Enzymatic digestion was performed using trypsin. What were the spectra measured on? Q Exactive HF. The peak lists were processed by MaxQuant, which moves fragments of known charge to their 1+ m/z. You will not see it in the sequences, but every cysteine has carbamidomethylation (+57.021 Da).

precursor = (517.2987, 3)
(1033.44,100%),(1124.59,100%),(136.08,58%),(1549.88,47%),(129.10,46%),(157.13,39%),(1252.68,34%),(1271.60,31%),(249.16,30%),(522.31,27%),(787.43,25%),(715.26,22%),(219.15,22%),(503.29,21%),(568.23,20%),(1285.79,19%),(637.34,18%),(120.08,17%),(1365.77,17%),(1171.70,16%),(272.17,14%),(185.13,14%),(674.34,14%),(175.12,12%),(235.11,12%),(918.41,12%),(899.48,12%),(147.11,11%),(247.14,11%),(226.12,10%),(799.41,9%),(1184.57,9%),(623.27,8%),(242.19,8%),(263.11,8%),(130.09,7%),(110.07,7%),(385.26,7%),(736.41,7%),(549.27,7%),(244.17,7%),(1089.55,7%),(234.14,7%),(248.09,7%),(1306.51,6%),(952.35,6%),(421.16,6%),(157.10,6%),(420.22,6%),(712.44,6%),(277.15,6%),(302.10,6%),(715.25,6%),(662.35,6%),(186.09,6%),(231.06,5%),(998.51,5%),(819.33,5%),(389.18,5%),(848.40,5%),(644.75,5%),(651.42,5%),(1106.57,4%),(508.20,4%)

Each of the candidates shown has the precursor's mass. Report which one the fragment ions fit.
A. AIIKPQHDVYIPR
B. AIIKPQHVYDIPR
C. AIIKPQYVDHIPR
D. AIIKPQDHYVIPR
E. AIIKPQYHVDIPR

Choice C, AIIKPQYVDHIPR. Matches among the b and y ions: 9 for A, 9 for B, 12 for C, 9 for D and 10 for E.

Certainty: very strong
Labelled peaks: 175.12 = y_1, 272.17 = y_2, 385.26 = y_3, 522.31 = y_4, 637.34 = y_5, 736.41 = y_6, 899.48 = y_7, 1124.59 = y_9, 1252.68 = y_10, 1365.77 = y_11, 185.13 = b_2, 651.42 = b_6, 1106.57 = y_9-H2O, 157.13 = a_2, 1549.88 = precursor, 389.18 = int PQY, 110.07 = Imm-H, 136.08 = Imm-Y